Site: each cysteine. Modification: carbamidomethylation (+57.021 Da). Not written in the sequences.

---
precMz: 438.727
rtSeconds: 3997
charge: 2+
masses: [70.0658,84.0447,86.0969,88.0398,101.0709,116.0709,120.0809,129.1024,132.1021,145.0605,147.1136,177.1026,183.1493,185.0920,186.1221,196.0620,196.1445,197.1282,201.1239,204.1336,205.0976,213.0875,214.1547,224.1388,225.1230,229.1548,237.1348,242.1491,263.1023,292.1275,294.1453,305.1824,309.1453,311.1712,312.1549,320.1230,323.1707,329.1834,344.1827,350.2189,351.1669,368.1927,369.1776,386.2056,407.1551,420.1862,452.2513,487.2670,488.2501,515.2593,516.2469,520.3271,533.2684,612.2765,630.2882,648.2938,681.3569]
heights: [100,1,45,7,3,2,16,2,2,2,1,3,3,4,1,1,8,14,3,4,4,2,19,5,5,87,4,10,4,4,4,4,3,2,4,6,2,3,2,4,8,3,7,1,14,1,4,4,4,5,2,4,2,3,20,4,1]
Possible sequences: {"QLSGFDPL": "99%"}
Modified residues: none; Elemental formula: C40H61N9O13; Matched intensity: 82%; Cleavages seen: 6 of 7; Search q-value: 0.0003; Protein match: UDP-N-acetylglucosamine diphosphorylase (SMACR_12608, A0A8S9A7S6); Protein positions: 46-53; Measured neutral mass: 875.439 Da
Assigned peaks: {"132.1021": "y1 +L", "229.1548": "y2 +P", "344.1827": "y3 +D", "242.1491": "b2 +QL", "329.1834": "b3 +S", "386.2056": "b4 +G", "533.2684": "b5 +F", "648.2938": "b6 +D", "224.1388": "b2-H2O", "225.1230": "b2-NH3", "311.1712": "b3-H2O", "312.1549": "b3-NH3", "368.1927": "b4-H2O", "369.1776": "b4-NH3", "515.2593": "b5-H2O", "516.2469": "b5-NH3", "630.2882": "b6-H2O", "101.0709": "a1", "214.1547": "a2", "145.0605": "int SG", "177.1026": "int GF-CO", "185.0920": "int DP-CO", "201.1239": "int LS", "205.0976": "int GF", "213.0875": "int DP", "263.1023": "int FD", "292.1275": "int SGF", "320.1230": "int GFD", "407.1551": "int SGFD", "70.0658": "immonium P", "84.0447": "immonium Q-NH3", "86.0969": "immonium L/I", "88.0398": "immonium D", "120.0809": "immonium F"}

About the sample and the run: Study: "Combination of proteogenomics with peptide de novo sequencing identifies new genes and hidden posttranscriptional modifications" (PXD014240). The sample was obtained from Sordaria macrospora. Recorded for this sample: strain: R19027 (wild type); genotype: wild type; genome: PRJNA391581; material: mycelium; time: 7 days; medium: BMM liquid medium; method: trypsin digestion, pH 8. Proteolytic enzyme: trypsin.